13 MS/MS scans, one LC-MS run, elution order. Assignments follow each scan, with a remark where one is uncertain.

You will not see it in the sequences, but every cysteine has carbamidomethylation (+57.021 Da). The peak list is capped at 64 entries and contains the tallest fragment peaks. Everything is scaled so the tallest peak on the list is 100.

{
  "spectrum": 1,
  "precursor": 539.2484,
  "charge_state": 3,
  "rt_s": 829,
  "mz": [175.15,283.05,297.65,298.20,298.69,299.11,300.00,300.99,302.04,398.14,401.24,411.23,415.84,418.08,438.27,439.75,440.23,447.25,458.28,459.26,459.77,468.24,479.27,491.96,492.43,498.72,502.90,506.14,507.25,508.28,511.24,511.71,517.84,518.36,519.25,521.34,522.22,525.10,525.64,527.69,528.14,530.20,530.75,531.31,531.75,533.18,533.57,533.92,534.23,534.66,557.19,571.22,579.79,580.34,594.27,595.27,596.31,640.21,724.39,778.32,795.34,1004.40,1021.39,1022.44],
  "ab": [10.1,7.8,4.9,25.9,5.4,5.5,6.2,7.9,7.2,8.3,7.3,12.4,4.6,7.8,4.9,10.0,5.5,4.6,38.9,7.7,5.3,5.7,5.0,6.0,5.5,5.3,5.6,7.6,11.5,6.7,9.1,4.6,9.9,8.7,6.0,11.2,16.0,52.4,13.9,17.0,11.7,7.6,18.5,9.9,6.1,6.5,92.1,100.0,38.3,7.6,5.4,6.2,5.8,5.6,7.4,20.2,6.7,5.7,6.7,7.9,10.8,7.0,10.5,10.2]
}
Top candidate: [Carbamyl]-RHEQSGGPEHGPER (favoured)
Ion assignments: 175.15 (y1); 297.65 (b4 2+); 398.14 (b7 2+); 401.24 (y3); 411.23 (y7 2+); 439.75 (y8 2+); 458.28 (y4); 468.24 (y9 2+); 511.24 (b9 2+); 533.57 (prec-H2O 3+); 579.79 (b10 2+); 594.27 (b4); 595.27 (y5); 596.31 (y5 13C); 640.21 (y12 2+); 724.39 (y6); 778.32 (b7-NH3); 795.34 (b7); 1021.39 (b9)

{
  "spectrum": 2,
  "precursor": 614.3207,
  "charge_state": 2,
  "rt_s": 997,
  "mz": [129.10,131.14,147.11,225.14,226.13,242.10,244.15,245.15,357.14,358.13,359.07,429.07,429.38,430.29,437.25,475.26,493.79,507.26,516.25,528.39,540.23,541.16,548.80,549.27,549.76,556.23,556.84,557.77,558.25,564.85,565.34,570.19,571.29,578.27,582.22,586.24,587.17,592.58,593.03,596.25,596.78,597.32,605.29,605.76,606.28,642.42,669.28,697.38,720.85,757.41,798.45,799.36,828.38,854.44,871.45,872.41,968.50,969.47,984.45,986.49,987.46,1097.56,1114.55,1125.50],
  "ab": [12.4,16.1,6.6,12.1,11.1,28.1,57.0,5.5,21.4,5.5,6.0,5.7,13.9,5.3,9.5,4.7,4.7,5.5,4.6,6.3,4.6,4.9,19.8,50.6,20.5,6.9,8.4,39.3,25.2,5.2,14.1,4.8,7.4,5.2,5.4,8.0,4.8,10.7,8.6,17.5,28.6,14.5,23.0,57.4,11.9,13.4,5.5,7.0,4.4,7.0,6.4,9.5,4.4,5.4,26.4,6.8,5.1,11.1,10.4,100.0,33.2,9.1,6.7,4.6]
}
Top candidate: IQN[Deamidated]NDNVGKPK (secure)
Mods: deamidation on N3; Mass error: +1.1 ppm; Explained intensity: 59%
Ion assignments: 129.10 (y1-H2O); 147.11 (y1); 225.14 (b2-NH3); 242.10 (b2); 244.15 (y2); 357.14 (b3); 358.13 (b3 13C); 429.38 (y4); 430.29 (y4 13C); 493.79 (y9 2+); 528.39 (y5); 548.80 (y10-H2O 2+); 557.77 (y10 2+); 586.24 (b5); 605.76 (prec-H2O 2+); 642.42 (y6); 757.41 (y7); 799.36 (b7); 828.38 (a8); 854.44 (y8-NH3); 871.45 (y8); 872.41 (y8 13C); 968.50 (y9-H2O); 969.47 (y9-NH3); 984.45 (b9); 986.49 (y9); 987.46 (y9 13C); 1097.56 (y10-NH3); 1114.55 (y10)

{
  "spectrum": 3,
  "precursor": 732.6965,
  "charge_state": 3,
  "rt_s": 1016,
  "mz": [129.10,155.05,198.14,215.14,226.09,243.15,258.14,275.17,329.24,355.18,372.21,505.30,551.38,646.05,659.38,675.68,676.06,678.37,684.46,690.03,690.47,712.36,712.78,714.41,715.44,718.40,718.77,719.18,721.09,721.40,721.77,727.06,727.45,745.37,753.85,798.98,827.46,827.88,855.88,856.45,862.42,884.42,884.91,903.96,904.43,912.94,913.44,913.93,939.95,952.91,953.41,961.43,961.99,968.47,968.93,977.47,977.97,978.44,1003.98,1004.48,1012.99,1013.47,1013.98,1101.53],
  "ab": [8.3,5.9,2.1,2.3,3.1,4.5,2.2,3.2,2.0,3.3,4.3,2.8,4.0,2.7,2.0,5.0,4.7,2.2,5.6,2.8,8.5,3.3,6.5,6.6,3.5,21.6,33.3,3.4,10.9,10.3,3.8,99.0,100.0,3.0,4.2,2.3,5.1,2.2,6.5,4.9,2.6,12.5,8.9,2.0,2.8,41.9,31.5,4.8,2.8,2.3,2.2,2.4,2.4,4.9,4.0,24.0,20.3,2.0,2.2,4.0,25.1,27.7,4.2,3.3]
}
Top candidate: K[Carbamyl]AEGGGGGGRPGAPAAGDGKTEQK (uncertain); alternatively [Carbamyl]-KAEGGGGGGRPGAPAAGDGKTEQK (uncertain)
The site of the modification is ambiguous.
Ion assignments for the first candidate: 129.10 (y1-H2O); 226.09 (b2-NH3); 243.15 (b2); 258.14 (y2-NH3); 275.17 (y2); 355.18 (b3-NH3); 372.21 (b3); 505.30 (y4); 690.47 (y6); 714.41 (b9); 715.44 (b9 13C); 727.06 (prec-H2O 3+); 753.85 (b18 2+); 798.98 (y17 2+); 827.46 (y18 2+); 855.88 (y19 2+); 862.42 (y8); 884.42 (y20 2+); 912.94 (y21 2+); 961.43 (b22 2+); 977.47 (y22 2+); 1004.48 (y10); 1013.47 (y23 2+); 1101.53 (y11)

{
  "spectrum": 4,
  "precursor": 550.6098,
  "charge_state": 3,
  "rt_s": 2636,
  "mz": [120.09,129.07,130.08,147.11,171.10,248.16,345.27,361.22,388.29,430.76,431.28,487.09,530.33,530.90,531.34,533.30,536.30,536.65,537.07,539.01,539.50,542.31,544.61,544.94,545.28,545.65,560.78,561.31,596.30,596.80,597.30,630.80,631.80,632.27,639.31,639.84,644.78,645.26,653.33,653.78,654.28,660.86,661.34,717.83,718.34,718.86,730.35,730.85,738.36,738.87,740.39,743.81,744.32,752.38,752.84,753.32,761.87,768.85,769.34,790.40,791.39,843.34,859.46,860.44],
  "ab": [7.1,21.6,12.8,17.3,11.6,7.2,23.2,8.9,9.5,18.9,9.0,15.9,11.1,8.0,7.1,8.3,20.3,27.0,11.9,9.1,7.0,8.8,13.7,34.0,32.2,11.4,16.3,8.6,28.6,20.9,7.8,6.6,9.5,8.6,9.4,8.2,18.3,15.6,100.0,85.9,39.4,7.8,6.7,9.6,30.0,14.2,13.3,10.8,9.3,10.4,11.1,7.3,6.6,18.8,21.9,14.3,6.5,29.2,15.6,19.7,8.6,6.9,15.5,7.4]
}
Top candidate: unknown

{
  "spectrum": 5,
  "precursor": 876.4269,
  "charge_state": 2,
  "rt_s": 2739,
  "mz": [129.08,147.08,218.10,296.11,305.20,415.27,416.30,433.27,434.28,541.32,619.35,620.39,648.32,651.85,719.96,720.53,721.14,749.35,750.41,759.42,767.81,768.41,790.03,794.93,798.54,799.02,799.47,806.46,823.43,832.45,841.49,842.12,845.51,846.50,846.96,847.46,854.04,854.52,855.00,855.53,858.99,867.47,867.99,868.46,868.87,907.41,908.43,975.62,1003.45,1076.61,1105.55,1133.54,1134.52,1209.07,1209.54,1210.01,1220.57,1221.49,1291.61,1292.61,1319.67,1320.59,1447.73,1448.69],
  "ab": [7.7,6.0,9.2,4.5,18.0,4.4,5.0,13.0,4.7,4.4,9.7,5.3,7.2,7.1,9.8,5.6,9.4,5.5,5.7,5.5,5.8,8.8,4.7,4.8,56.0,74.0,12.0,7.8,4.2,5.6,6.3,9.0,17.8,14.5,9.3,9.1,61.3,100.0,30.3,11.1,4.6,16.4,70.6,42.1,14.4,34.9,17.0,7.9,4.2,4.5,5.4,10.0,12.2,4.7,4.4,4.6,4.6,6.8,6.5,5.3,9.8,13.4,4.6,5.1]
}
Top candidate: RSCMLTGTPESVQSAK (secure)
Mods: only the fixed ones; Mass error: +2.9 ppm; Explained intensity: 31%
Ion assignments: 147.08 (y1); 218.10 (y2); 305.20 (y3); 415.27 (y4-H2O); 416.30 (y4-NH3); 433.27 (y4); 434.28 (y4 13C); 619.35 (y6); 648.32 (b5); 749.35 (b6); 798.54 (y15 2+); 806.46 (b7); 845.51 (y8); 867.47 (prec-H2O 2+); 907.41 (b8); 908.43 (b8 13C); 1003.45 (y10); 1105.55 (a10); 1133.54 (b10); 1220.57 (b11); 1291.61 (a12); 1319.67 (b12); 1447.73 (b13); 1448.69 (b13 13C)

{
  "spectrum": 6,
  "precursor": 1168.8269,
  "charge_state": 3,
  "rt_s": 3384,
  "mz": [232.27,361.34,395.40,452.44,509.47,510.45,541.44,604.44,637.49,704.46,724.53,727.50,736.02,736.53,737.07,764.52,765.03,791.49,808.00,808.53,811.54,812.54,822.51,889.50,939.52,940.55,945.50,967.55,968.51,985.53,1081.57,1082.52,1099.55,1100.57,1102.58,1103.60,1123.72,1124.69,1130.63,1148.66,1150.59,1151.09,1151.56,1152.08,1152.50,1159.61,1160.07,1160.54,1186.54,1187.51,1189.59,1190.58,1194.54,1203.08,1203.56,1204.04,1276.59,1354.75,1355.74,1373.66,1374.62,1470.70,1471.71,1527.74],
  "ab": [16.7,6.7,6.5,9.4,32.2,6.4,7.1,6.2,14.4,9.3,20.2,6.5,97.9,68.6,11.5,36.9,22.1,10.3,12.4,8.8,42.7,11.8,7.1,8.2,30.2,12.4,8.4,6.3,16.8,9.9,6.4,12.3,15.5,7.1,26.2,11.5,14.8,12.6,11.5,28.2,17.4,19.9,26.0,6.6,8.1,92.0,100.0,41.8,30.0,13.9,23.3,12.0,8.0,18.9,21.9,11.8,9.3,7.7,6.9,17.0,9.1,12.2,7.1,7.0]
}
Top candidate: QGGYSQSNYNSPGSGQN[Deamidated]YSGPPSSYQSSQGGYGR (outside chance); alternatively QGGYSQSNYNSPGSGQNYSGPPSSYQSSQGGYGR with an M+1 precursor (outside chance); alternatively QGGYSQSNYN[Deamidated]SPGSGQNYSGPPSSYQSSQGGYGR (outside chance); alternatively QGGYSQSNYNSPGSGQ[Deamidated]NYSGPPSSYQSSQGGYGR (outside chance)
Ion assignments for the first candidate: 232.27 (y2); 395.40 (y3); 452.44 (y4); 509.47 (y5); 510.45 (y5 13C); 604.44 (b6-NH3); 637.49 (y6); 724.53 (y7); 736.02 (y14 2+); 764.52 (y15 2+); 808.00 (y16 2+); 811.54 (y8); 812.54 (y8 13C); 822.51 (b8); 889.50 (y17 2+); 939.52 (y9); 940.55 (y9 13C); 967.55 (b9-H2O); 968.51 (b9-NH3); 985.53 (b9); 1081.57 (b10-H2O); 1082.52 (b10-NH3); 1099.55 (b10); 1100.57 (b10 13C); 1102.58 (y10); 1103.60 (y10 13C); 1151.09 (y23-H2O 2+); 1160.07 (y23 2+); 1186.54 (b11); 1187.51 (b11 13C); 1189.59 (y11); 1190.58 (y11 13C); 1194.54 (y24-H2O 2+); 1203.56 (y24 2+); 1276.59 (y12); 1373.66 (y13); 1374.62 (y13 13C); 1470.70 (y14); 1471.71 (y14 13C); 1527.74 (y15)

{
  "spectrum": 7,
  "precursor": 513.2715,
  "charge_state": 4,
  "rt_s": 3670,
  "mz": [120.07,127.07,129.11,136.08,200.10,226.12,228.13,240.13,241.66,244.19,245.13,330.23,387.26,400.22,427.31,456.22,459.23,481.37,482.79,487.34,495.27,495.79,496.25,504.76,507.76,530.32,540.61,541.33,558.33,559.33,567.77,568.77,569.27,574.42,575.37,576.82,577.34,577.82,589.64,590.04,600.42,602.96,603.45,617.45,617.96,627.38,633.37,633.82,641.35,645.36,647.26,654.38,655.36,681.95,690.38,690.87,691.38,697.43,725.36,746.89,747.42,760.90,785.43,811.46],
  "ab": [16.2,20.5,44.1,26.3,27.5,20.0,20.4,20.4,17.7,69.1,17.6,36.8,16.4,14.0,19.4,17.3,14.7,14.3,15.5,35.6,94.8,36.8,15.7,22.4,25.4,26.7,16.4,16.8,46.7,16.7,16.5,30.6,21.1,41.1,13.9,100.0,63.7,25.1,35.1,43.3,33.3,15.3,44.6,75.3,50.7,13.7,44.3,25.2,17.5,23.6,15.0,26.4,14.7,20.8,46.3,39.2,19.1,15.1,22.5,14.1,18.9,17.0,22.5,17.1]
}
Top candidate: [Carbamyl]-TGKPMINLYTDKDTGKPK (probable)
Mods: carbamylation on the N-terminus; Mass error: +0.2 ppm; Explained intensity: 42%
Ion assignments: 129.11 (y1-H2O); 136.08 (Y immonium); 244.19 (y2); 330.23 (b3); 427.31 (b4); 495.27 (y9 2+); 530.32 (y5); 541.33 (b5-NH3 or b14 3+); 558.33 (b5); 559.33 (b5 13C); 574.42 (y15 3+); 576.82 (y10 2+); 627.38 (y6-H2O); 633.37 (y11 2+); 645.36 (y6); 654.38 (b6-NH3); 655.36 (b6-NH3 13C); 690.38 (y12 2+); 746.89 (y13 2+); 760.90 (b13 2+); 785.43 (b7); 811.46 (b14 2+)

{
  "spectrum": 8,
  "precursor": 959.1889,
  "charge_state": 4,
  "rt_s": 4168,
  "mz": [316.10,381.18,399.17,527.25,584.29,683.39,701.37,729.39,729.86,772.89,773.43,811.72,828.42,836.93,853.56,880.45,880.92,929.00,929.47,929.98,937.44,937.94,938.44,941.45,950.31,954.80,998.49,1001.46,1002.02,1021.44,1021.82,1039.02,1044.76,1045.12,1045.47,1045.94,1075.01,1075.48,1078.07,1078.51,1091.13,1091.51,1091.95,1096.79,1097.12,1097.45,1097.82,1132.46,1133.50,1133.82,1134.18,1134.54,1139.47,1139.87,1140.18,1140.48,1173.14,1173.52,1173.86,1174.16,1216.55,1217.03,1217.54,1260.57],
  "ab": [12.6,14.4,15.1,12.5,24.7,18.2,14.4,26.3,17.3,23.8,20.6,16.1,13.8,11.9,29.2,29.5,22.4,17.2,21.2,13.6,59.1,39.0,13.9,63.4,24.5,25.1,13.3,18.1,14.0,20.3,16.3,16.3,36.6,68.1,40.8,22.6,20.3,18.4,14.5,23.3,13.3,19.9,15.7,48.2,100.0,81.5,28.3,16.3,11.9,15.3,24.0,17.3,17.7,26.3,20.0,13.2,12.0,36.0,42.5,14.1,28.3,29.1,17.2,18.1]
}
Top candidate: EGETQGVAFEHESPADFQNSQSPVQDQDKSQLSGR with an M+1 precursor (probable)
Mods: none; Explained intensity: 38%
Ion assignments: 316.10 (b3); 399.17 (b4-H2O); 527.25 (b5-H2O); 584.29 (b6-H2O or b11-H2O 2+); 683.39 (b7-H2O); 701.37 (b7 or b13 2+); 729.39 (y13 2+); 811.72 (y22 3+); 836.93 (y15 2+); 880.45 (y16 2+); 937.44 (y17 2+); 1001.46 (y18 2+ or y9-NH3); 1021.44 (y27 3+); 1045.12 (y28 3+); 1075.01 (y19 2+); 1078.07 (y29 3+); 1097.12 (y30 3+); 1132.46 (y20 2+); 1139.87 (y31 3+); 1173.52 (y32 3+); 1217.03 (y22 2+); 1260.57 (y23 2+)

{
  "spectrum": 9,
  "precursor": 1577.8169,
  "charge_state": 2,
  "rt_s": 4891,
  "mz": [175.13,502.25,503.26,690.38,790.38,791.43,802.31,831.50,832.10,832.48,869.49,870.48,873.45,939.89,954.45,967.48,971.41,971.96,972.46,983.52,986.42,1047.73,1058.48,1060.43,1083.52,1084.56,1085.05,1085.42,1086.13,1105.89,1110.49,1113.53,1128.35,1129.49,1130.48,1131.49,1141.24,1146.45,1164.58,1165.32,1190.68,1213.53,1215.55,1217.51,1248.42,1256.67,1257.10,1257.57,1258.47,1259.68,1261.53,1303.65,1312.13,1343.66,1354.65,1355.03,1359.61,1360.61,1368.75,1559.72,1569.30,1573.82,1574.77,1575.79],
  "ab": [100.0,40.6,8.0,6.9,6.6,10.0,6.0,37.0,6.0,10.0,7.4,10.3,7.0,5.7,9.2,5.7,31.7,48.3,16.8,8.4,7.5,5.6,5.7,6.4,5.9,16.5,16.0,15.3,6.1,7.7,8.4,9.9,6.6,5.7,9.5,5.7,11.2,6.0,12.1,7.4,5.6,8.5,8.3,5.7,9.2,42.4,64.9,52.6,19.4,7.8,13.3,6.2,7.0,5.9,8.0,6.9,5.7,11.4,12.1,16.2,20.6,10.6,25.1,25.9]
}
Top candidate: IQIASESSGIPERPCVLTGTPESIEQAKR with an M+1 precursor (probable)
Mods: only the fixed ones; Explained intensity: 42%
Ion assignments: 175.13 (y1); 502.25 (y4); 503.26 (y4 13C); 831.50 (y7); 873.45 (b9); 971.96 (y17 2+); 986.42 (b10); 1083.52 (b11); 1084.56 (y19 2+); 1141.24 (y20 2+); 1213.53 (y22 2+); 1215.55 (y11); 1257.10 (y23 2+); 1312.13 (y24-H2O 2+); 1368.75 (b13); 1569.30 (prec-NH3 2+)

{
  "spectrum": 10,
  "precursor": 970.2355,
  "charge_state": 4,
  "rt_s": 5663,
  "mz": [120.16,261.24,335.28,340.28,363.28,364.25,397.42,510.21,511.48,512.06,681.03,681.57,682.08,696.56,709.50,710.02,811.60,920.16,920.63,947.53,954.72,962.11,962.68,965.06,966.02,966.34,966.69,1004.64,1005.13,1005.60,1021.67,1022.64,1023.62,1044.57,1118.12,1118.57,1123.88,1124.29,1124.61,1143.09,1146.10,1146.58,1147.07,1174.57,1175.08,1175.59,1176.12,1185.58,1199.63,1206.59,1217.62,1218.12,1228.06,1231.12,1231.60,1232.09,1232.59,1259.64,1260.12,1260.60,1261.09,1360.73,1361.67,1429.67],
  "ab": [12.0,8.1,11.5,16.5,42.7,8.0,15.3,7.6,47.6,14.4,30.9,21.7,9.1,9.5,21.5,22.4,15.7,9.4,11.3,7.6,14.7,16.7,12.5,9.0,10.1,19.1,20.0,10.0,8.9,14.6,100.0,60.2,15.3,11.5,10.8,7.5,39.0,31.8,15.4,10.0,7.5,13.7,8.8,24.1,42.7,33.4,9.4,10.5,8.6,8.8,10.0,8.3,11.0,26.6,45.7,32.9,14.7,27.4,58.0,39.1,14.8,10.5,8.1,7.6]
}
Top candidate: no confident match

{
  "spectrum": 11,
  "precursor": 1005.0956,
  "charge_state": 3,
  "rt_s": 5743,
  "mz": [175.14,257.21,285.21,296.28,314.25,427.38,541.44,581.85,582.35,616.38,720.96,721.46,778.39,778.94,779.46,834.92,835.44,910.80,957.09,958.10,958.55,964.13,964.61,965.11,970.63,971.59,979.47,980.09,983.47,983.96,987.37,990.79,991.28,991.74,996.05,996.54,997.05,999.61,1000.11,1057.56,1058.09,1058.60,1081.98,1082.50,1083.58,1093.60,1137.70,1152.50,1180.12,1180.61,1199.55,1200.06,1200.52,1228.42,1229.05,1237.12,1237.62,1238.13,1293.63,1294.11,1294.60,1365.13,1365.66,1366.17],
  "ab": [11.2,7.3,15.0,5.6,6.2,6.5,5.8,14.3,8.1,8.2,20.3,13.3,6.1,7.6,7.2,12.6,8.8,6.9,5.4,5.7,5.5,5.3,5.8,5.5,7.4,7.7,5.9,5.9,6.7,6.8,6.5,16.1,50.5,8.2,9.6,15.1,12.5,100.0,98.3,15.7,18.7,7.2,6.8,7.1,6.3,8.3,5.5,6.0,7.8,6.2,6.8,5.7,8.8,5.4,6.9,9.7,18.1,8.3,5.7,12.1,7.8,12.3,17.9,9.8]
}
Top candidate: [Carbamyl]-RSAAEMYGSSFDLDYDFQRDYYDR (outside chance)
Ion assignments: 175.14 (y1); 581.85 (y8 2+); 616.38 (y4); 720.96 (y10 2+ or b13-H2O 2+); 834.92 (y12 2+); 957.09 (y14-H2O 2+); 979.47 (b9-NH3); 991.28 (b17-H2O 2+ or b17-NH3 2+); 996.54 (b9); 1000.11 (b17 2+); 1199.55 (b20 2+); 1228.42 (y19 2+)

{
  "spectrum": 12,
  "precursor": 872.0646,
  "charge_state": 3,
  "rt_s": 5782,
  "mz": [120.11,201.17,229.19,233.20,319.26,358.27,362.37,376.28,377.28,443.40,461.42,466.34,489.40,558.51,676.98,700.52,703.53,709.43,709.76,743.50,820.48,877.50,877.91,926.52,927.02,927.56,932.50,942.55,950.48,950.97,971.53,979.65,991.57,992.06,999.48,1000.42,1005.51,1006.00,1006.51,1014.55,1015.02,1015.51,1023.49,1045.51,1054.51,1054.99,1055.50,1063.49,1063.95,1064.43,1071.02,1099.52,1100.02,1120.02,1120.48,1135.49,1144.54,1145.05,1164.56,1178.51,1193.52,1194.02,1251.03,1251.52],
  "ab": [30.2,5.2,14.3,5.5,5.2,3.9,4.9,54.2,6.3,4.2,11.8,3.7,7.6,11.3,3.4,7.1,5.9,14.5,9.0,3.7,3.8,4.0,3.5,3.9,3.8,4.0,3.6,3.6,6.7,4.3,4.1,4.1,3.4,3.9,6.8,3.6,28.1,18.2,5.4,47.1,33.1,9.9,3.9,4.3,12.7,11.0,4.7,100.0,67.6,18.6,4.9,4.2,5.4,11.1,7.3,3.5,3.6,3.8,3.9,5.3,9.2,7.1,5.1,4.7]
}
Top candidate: LDFLPEMMVDHCSLNSS[Phospho]PVSKK (favoured); alternatively LDFLPEMMVDHCSLNS[Phospho]SPVSKK (outside chance); alternatively LDFLPEMMVDHCS[Phospho]LNSSPVSKK (outside chance)
The site of the modification is ambiguous.
Ion assignments for the first candidate: 120.11 (F immonium); 201.17 (a2); 229.19 (b2); 362.37 (y3); 376.28 (b3); 377.28 (b3 13C); 443.40 (y4-H2O); 461.42 (y4); 489.40 (b4); 558.51 (y5); 709.43 (y18 3+); 926.52 (y8); 950.48 (y16 2+); 1006.00 (y17-H2O 2+); 1015.02 (y17 2+); 1054.51 (y18-H2O 2+); 1063.49 (y18 2+); 1071.02 (y19-H3PO4 2+); 1120.02 (y19 2+); 1193.52 (y20 2+)

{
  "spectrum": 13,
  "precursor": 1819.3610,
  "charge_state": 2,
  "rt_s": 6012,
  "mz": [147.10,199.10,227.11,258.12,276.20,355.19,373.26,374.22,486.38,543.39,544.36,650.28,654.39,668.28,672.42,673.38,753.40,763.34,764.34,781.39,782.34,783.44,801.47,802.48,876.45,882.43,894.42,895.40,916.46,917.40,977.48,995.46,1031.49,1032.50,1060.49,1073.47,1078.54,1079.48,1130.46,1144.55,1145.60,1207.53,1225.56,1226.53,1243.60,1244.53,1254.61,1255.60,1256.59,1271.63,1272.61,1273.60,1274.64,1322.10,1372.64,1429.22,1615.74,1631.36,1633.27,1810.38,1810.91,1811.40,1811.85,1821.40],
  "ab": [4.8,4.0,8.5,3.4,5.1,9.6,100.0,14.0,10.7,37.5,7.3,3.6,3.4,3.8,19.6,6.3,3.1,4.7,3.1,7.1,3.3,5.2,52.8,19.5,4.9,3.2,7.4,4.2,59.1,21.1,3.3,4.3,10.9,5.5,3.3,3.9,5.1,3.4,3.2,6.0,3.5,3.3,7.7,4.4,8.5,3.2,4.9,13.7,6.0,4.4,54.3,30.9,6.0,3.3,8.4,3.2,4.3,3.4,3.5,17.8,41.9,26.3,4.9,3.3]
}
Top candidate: CSEGSFLLTTFPRPVTVEPMDQLDDEEGLPEK with an M+1 precursor (favoured); alternatively CSEGSFLLTTFPRPVTVEPMDQ[Deamidated]LDDEEGLPEK (outside chance)
Either deamidation, or the instrument picked a heavier isotope.
Ion assignments for the first candidate: 147.10 (y1); 258.12 (y2-H2O); 276.20 (y2); 355.19 (y3-H2O); 373.26 (y3); 374.22 (y3 13C); 486.38 (y4); 543.39 (y5); 544.36 (y5 13C); 650.28 (b6-H2O); 654.39 (y6-H2O); 668.28 (b6); 672.42 (y6); 673.38 (y6 13C); 753.40 (a7); 763.34 (b7-H2O); 781.39 (b7); 782.34 (b7 13C); 783.44 (y7-H2O); 801.47 (y7); 802.48 (y7 13C); 876.45 (b8-H2O); 894.42 (b8); 895.40 (b8 13C); 916.46 (y8); 917.40 (y8 13C); 977.48 (b9-H2O); 995.46 (b9); 1031.49 (y9); 1032.50 (y9 13C); 1078.54 (b10-H2O); 1144.55 (y10); 1145.60 (y10 13C); 1225.56 (b11-H2O); 1226.53 (b11-H2O 13C); 1243.60 (b11); 1244.53 (b11 13C); 1254.61 (y11-H2O); 1255.60 (y11-NH3); 1256.59 (y11-NH3 13C); 1272.61 (y11); 1273.60 (y11 13C); 1372.64 (y24 2+); 1615.74 (y14)

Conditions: organism=Homo sapiens. The digestion used trypsin. Instrument: Orbitrap Fusion Lumos (fragmentation by HCD). Fragment m/z values are accurate only to about 0.5.